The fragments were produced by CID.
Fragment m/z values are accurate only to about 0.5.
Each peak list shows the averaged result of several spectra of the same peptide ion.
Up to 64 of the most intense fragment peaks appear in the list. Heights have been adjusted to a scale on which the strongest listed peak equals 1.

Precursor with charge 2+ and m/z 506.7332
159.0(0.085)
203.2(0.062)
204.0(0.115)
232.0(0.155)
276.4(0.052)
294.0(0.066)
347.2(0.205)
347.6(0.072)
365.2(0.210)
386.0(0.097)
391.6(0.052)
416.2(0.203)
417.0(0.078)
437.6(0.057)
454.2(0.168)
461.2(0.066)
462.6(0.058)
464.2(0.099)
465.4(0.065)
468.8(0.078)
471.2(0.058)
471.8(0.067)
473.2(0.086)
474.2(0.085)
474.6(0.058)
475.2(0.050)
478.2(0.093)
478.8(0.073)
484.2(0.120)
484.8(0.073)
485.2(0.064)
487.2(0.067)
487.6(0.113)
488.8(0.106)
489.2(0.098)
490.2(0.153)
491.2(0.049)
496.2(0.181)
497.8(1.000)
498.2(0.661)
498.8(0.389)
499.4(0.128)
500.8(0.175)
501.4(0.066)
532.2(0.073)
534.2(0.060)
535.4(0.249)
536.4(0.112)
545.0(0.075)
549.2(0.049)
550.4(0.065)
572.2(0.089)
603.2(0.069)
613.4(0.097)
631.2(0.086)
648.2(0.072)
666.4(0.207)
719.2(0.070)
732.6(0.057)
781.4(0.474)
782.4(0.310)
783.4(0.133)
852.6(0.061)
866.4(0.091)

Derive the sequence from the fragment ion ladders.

Given a precursor m/z of 506.7332 and a charge of 2+, the neutral mass equals 1011.452 Da.

The y-ion series, read from the C-terminus, with a start of 19.018 (water plus a proton):
y2 294.0: +275.0 = possibly F + K/Q, or K/Q + M(+15.99) (order not shown)
y3 365.2: +71.2 = A
y4 464.2: +99.0 = V
y5 535.4: +71.2 = A
y6 666.4: +131.0 = M
y7 781.4: +115.0 = D
y8 852.6: +71.2 = A
Last y ion to whole peptide (MH+): 159.9 = possibly C + G (order not shown)

The b series is read from the N-terminus and starts from a proton (1.007):
b2 232.0: +231.0 = possibly C + K/Q (order not shown)
b3 347.2: +115.2 = D
b4 478.2: +131.0 = M
b5 549.2: +71.0 = A
b6 648.2: +99.0 = V
b7 719.2: +71.0 = A
b8 866.4: +147.2 = F
Subtracting water and the last b ion from MH+: 128.0 = K/Q

What the steps support is {159.9}ADMAVAF(K/Q); they leave the rest open.

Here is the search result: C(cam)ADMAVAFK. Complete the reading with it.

- C(cam): calculated 160.031, observed 159.9
The peptide's calculated mass is 1011.452 Da.

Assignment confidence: 0.99
Explained peaks: [(294.0, "y2"), (365.2, "y3"), (464.2, "y4"), (535.4, "y5"), (666.4, "y6"), (781.4, "y7"), (852.6, "y8"), (232.0, "b2"), (347.2, "b3"), (478.2, "b4"), (549.2, "b5"), (648.2, "b6"), (719.2, "b7"), (866.4, "b8"), (204.0, "a2"), (497.8, "prec-H2O++"), (536.4, "y5 M+1"), (782.4, "y7 M+1")]